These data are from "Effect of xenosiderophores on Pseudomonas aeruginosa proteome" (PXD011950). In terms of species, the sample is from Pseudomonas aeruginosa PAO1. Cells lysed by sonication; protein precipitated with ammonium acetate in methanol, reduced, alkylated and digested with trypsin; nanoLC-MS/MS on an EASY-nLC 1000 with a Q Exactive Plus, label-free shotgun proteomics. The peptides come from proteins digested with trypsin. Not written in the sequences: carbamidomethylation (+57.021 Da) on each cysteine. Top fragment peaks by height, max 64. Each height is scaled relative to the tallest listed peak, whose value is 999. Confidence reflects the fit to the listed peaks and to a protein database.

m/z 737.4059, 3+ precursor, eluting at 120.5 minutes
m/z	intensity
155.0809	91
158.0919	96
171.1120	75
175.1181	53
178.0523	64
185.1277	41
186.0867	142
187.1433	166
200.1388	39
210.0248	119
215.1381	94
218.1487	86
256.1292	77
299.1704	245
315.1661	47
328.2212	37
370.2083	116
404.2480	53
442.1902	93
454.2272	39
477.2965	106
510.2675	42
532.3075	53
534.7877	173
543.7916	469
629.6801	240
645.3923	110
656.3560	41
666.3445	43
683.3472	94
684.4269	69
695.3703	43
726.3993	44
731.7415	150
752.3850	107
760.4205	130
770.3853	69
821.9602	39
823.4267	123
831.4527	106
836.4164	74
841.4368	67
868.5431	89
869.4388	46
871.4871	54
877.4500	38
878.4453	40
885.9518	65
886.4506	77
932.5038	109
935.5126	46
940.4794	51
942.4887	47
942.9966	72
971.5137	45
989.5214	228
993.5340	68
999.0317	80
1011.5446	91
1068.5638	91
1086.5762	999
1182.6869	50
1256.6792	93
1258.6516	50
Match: NALALEASALGLPGTADLQSVAK - 0.99
Molecular formula: C96H164N26O33
Theoretical neutral mass: 2209.1954 Da
Share of listed intensity explained: 64%
Backbone bonds with an ion: 15 of 22
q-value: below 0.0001
Organism: Pseudomonas aeruginosa
Order not fixed by the main ion series: N1-A2, L5-A9, S20-V21, A22-K23
Peak assignments: 1086.5762 y11, 543.7916 y11²⁺, 299.1704 b3, 989.5214 y10, 534.7877 y11-H2O²⁺, 186.0867 b2, 760.4205 y7, 823.4267 b9-H2O, 370.2083 b4, 645.3923 y6, 932.5038 y9, 752.3850 b8-H2O, 831.4527 y8, 158.0919 a2, 442.1902 PGTAD internal, 1256.6792 y13, 1011.5446 b11, 155.0809 PG internal, 1068.5638 y11-H2O, 218.1487 y2, 256.1292 PGT internal, 171.1120 LG internal, 993.5340 b11-H2O, 841.4368 b9, 532.3075 y5, 404.2480 y4, 315.1661 QSV internal, 971.5137 y10-H2O, 666.3445 b7-NH3, 185.1277 AL internal, 200.1388 y2-H2O